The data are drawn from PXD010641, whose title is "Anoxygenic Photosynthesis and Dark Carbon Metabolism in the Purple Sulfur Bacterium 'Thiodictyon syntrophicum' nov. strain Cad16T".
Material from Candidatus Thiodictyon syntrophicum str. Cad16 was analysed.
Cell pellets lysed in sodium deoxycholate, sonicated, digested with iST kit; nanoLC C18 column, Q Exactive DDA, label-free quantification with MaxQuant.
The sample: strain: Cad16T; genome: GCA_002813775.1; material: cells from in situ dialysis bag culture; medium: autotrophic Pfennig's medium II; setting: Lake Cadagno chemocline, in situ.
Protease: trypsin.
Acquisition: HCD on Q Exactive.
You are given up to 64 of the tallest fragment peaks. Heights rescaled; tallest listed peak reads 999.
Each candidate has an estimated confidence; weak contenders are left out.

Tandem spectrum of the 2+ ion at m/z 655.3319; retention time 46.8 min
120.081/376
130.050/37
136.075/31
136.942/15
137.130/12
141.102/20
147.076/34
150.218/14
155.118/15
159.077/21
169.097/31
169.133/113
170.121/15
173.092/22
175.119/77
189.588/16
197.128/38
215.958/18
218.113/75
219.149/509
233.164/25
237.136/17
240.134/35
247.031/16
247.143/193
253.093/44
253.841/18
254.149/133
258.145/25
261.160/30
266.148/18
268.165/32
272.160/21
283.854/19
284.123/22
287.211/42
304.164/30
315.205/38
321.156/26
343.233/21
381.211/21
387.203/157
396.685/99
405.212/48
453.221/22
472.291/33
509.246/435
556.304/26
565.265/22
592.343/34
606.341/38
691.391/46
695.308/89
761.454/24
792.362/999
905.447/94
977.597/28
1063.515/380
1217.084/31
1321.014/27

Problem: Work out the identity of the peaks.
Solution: 175.119 is y1 +R, 509.246 is y4 +GNY, 695.308 is y6 +AD, 792.362 is y7 +P, 396.685 is y7 2+, 905.447 is y8 +L, 1063.515 is y10 +GT, 247.143 is b2 +FV, 304.164 is b3 +G, 405.212 is b4 +T, 321.156 is y2-NH3, 387.203 is b4-H2O, 219.149 is a2, 141.102 is PA-CO internal, 159.077 is GT internal, 169.097 is PA internal, 240.134 is VGT-H2O internal, 254.149 is GTL-H2O internal, 258.145 is VGT internal, 272.160 is GTL internal, 284.123 is PAD internal, 120.081 is imm. F, 136.075 is imm. Y

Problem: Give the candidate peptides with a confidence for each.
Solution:
1. FVGTLPADGNYR - confident, 99%